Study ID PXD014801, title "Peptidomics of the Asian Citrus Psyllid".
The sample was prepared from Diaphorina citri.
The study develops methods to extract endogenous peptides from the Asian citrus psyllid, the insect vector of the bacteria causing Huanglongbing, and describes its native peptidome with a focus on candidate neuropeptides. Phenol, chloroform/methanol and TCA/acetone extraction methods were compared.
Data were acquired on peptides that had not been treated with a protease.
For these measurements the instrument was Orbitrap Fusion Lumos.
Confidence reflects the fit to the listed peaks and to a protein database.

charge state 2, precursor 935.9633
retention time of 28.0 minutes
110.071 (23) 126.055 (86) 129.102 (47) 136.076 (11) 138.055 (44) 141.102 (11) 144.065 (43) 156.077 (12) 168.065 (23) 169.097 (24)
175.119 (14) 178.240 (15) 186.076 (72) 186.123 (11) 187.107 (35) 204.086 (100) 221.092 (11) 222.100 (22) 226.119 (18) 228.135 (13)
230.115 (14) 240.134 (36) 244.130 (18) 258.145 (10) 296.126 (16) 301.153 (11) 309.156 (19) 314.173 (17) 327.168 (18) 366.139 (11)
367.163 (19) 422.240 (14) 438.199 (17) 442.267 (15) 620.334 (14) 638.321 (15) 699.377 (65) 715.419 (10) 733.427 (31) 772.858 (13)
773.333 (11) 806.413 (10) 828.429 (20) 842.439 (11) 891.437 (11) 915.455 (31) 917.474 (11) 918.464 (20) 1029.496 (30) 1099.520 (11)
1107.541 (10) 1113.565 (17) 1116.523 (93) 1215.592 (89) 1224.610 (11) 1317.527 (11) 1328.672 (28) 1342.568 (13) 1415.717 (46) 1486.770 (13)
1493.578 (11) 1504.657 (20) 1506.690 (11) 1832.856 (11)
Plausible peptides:
  ESPAASIVSNSEPRTSAPA (near certain, 99%)
Modified residues: none
Formula: C77H127N23O31
Backbone bonds with an ion: 12 of 18
Neutral mass: 1869.912 Da
Order not shown by the fragments: E1-A4, P13-S16
Peak labels: y2-H2O at 169.10 | y2 at 187.11 | internal AAS at 230.12 | y3-H2O at 240.13 | y3 at 258.15 | b3-H2O at 296.13 | internal VSN at 301.15 | y4-H2O at 327.17 | b4-H2O at 367.16 | b5-H2O at 438.20 | b7-H2O at 638.32 | y7 at 699.38 | y8 at 828.43 | b9 at 842.44 | b18++ at 891.44 | y9 at 915.46 | y10 at 1029.50 | y11-NH3 at 1099.52 | y11 at 1116.52 | y12 at 1215.59 | y13 at 1328.67 | y14 at 1415.72 | y15 at 1486.77